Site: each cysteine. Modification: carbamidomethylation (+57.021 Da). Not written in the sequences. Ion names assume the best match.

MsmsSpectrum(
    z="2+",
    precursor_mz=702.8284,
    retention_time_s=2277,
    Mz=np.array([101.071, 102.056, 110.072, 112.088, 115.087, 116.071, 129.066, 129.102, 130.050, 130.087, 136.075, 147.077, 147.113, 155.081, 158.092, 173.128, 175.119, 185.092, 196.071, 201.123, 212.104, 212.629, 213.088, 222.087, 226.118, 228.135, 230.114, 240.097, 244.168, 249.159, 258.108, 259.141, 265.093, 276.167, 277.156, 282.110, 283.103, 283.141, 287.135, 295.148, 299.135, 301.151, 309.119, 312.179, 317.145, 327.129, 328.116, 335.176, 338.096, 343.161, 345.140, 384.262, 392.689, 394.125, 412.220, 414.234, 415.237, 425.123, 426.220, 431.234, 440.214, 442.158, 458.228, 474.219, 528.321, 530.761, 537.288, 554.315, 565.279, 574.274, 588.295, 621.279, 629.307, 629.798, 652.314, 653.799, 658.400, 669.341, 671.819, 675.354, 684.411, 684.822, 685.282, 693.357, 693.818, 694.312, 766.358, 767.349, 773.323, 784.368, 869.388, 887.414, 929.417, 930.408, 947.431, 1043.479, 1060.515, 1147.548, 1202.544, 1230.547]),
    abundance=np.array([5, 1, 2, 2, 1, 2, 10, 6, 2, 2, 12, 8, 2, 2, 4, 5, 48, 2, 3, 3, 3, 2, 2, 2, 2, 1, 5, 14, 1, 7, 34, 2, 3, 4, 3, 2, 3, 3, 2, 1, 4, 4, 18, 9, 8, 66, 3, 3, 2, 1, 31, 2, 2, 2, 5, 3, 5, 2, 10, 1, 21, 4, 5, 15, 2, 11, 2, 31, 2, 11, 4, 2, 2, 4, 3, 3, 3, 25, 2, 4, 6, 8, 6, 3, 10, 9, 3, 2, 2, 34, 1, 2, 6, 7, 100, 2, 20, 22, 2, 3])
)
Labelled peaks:
ion	m/z
y1+ +R	175.119
y2+ +H	312.179
y3+ +N	426.220
y4+ +K	554.315
y5+ +D	669.341
y5++	335.176
y6+ +D	784.368
y6++	392.689
y7+ +Y	947.431
y7++	474.219
y8+ +I	1060.515
y8++	530.761
y9+ +S	1147.548
y9++	574.274
b1+ +(+27.99)-T	130.050
b2+ +Q	258.108
b3+ +S	345.140
b4+ +I	458.228
b10+	1230.547
y1-NH3+	158.092
y2-NH3+	295.148
y4-NH3+	537.288
y5-NH3+	652.314
y6-H2O+	766.358
y6-NH3+	767.349
y7-H2O+	929.417
y7-NH3+	930.408
y10-H2O++	629.307
y10-NH3++	629.798
b2-H2O+	240.097
b3-H2O+	327.129
b3-NH3+	328.116
b4-H2O+	440.214
a1+	102.056
a2+	230.114
a3+	317.145
a10+	1202.544
precursor-H2O++	693.818
precursor-NH3++	694.312
internal SI-CO	173.128
internal SI	201.123
internal IY-CO	249.159
internal IY	277.156
internal YDD	394.125
imm. Q	101.071
imm. H	110.072
imm. R-NH3	112.088
imm. Y	136.075
Top candidate: (+27.99)-TQSIYDDKNHR, 90%
Formula: C58H89N19O22; Mass error: -0.5 ppm; Bond coverage: 10 of 10; Observed mass: 1403.642 Da; Order not fixed by the main ion series: none

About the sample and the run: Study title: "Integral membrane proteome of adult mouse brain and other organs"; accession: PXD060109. The sample material stems from Mus musculus. Membrane preparations extracted with 100 mM Na2CO3 pH 11, pellets solubilized in ComplexioLyte91, short SDS-PAGE, in-gel tryptic digestion; nanoLC C18 reversed-phase, LTQ Orbitrap XL (also Q Exactive HF-X), label-free quantification. Experimental condition: genotype: wild type; material: forebrain; extract: integral membrane fraction (carbonate-extracted); time: adult. The digest was prepared with trypsin.